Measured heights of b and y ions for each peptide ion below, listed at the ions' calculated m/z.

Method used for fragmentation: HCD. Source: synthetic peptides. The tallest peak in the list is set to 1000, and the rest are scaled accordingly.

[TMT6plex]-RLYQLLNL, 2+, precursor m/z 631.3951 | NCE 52
132.10 (160) <y_1>
386.27 (700) <b_1>
395.74 (1000) <b_4++>
452.28 (100) <b_5++>
499.36 (190) <b_2>
662.42 (920) <b_3>
790.48 (630) <b_4>
903.56 (120) <b_5>

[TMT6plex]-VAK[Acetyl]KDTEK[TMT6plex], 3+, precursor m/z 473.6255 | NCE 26
303.69 (30) <y_3++>
349.74 (790) <b_4++>
361.20 (30) <y_4++>
376.28 (660) <y_1>
407.26 (400) <b_5++>
457.78 (270) <b_6++>
505.32 (1000) <y_2>
522.30 (100) <b_7++>
606.37 (480) <y_3>
698.48 (20) <b_4>
721.39 (570) <y_4>
813.50 (20) <b_5>

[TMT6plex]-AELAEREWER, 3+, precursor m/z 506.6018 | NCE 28
175.12 (1000) <y_1>
301.21 (80) <b_1>
304.16 (70) <y_2>
388.20 (350) <y_5++>
430.25 (520) <b_2>
450.26 (200) <b_6++>
452.72 (30) <y_6++>
488.24 (30) <y_7++>
490.24 (200) <y_3>
514.78 (230) <b_7++>
543.33 (340) <b_3>
544.78 (510) <y_8++>
607.82 (140) <b_8++>
614.37 (180) <b_4>
619.28 (150) <y_4>
672.34 (600) <b_9++>
743.41 (110) <b_5>

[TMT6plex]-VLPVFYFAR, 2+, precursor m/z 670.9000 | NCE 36
175.12 (460) <y_1>
246.16 (50) <y_2>
329.24 (940) <b_1>
393.22 (30) <y_3>
442.32 (700) <b_2>
450.24 (20) <y_7++>
539.38 (40) <b_3>
556.29 (50) <y_4>
638.44 (380) <b_4>
703.36 (90) <y_5>
785.51 (600) <b_5>
802.42 (60) <y_6>
899.48 (1000) <y_7>
948.58 (290) <b_6>
1012.56 (610) <y_8>
1095.64 (100) <b_7>
1166.68 (110) <b_8>

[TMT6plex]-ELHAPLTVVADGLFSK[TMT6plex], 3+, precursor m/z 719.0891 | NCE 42
305.18 (505) <b_3++>
340.70 (505) <b_4++>
359.21 (165) <b_1>
376.28 (309) <y_1>
389.23 (237) <b_5++>
445.77 (289) <b_6++>
463.31 (485) <y_2>
472.30 (340) <b_2>
496.29 (144) <b_7++>
545.83 (72) <b_8++>
595.36 (21) <b_9++>
609.36 (629) <b_3>
610.38 (629) <y_3>
680.39 (1000) <b_4>
688.39 (10) <b_11++>
723.46 (82) <y_4>
777.45 (21) <b_5>
780.48 (258) <y_5>
890.53 (41) <b_6>
895.51 (186) <y_6>
966.55 (144) <y_7>
991.58 (21) <b_7>
1065.61 (62) <y_8>
1090.65 (10) <b_8>
1164.68 (10) <y_9>
1265.73 (10) <y_10>

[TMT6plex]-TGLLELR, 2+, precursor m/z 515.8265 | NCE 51
175.12 (1000) <y_1>
288.20 (590) <y_2>
331.22 (170) <b_1>
388.24 (810) <b_2>
417.25 (30) <y_3>
501.32 (970) <b_3>
530.33 (40) <y_4>
614.41 (210) <b_4>
643.41 (10) <y_5>
700.44 (40) <y_6>
743.45 (60) <b_5>

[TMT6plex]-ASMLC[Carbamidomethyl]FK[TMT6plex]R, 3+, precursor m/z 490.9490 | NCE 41
175.12 (958) <y_1>
301.21 (266) <b_1>
340.23 (43) <y_3++>
388.24 (819) <b_2>
420.24 (32) <y_4++>
476.78 (43) <y_5++>
519.28 (1000) <b_3>
542.30 (43) <y_6++>
585.82 (213) <y_7++>
632.36 (521) <b_4>
792.39 (255) <b_5>
839.48 (74) <y_4>
939.46 (43) <b_6>
952.56 (64) <y_5>
1170.63 (64) <y_7>

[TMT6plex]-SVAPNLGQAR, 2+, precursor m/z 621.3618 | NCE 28
175.12 (610) <y_1>
246.16 (60) <y_2>
317.20 (600) <b_1>
416.27 (700) <b_2>
431.24 (100) <y_4>
487.31 (1000) <b_3>
544.32 (90) <y_5>
658.36 (30) <y_6>
698.40 (330) <b_5>
755.42 (760) <y_7>
811.49 (250) <b_6>
826.45 (480) <y_8>
868.51 (130) <b_7>
925.52 (310) <y_9>
996.57 (100) <b_8>
1067.60 (160) <b_9>

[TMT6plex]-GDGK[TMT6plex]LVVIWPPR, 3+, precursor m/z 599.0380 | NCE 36
175.12 (279) <y_1>
272.17 (74) <y_2>
287.19 (29) <b_1>
369.22 (294) <y_3>
402.22 (309) <b_2>
408.75 (103) <b_4++>
465.29 (221) <b_5++>
490.31 (59) <y_8++>
555.30 (147) <y_4>
564.36 (956) <b_7++>
620.91 (1000) <b_8++>
668.39 (191) <y_5>
697.45 (441) <y_10++>
713.94 (265) <b_9++>
767.46 (191) <y_6>
816.50 (74) <b_4>
866.52 (103) <y_7>
979.61 (118) <y_8>
1127.72 (59) <b_7>
1240.80 (29) <b_8>

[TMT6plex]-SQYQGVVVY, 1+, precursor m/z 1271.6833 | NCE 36
317.20 (220) <b_1>
445.26 (550) <b_2>
608.32 (380) <b_3>
736.38 (510) <b_4>
793.40 (1000) <b_5>
892.47 (620) <b_6>
991.54 (250) <b_7>
1090.61 (60) <b_8>

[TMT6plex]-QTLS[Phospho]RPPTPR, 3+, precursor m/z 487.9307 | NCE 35
175.12 (210) <y_1>
235.64 (20) <y_4++>
272.17 (80) <y_2>
284.17 (210) <y_5++>
358.23 (120) <b_1>
362.22 (70) <y_6++>
373.22 (40) <y_3>
459.28 (190) <b_2>
470.27 (260) <y_4>
567.32 (1000) <y_5>
572.36 (60) <b_3>

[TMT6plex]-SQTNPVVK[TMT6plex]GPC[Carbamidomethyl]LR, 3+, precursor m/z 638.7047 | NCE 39
175.12 (521) <y_1>
288.20 (83) <y_2>
317.20 (250) <b_1>
445.26 (312) <b_2>
480.29 (104) <y_6++>
529.82 (125) <y_7++>
545.29 (125) <y_4>
546.31 (292) <b_3>
579.35 (21) <y_8++>
602.31 (438) <y_5>
627.88 (500) <y_9++>
656.90 (333) <b_8++>
660.35 (1000) <b_4>
684.90 (125) <y_10++>
685.41 (208) <b_9++>
735.43 (104) <y_11++>
757.40 (62) <b_5>
799.46 (83) <y_12++>
813.96 (62) <b_11++>
856.47 (188) <b_6>
870.50 (208) <b_12++>
955.54 (83) <b_7>
959.57 (146) <y_6>
1058.63 (167) <y_7>
1157.70 (42) <y_8>
1254.76 (125) <y_9>
1368.80 (21) <y_10>

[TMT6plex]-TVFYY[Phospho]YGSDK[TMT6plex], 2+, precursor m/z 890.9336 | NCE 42
331.22 (1000) <b_1>
376.28 (730) <y_1>
430.29 (630) <b_2>
491.30 (100) <y_2>
577.35 (440) <b_3>
635.36 (210) <y_4>
740.42 (190) <b_4>
798.42 (140) <y_5>
983.45 (40) <b_5>
1041.45 (20) <y_6>
1204.51 (20) <y_7>
1351.58 (10) <y_8>
1405.59 (10) <b_9>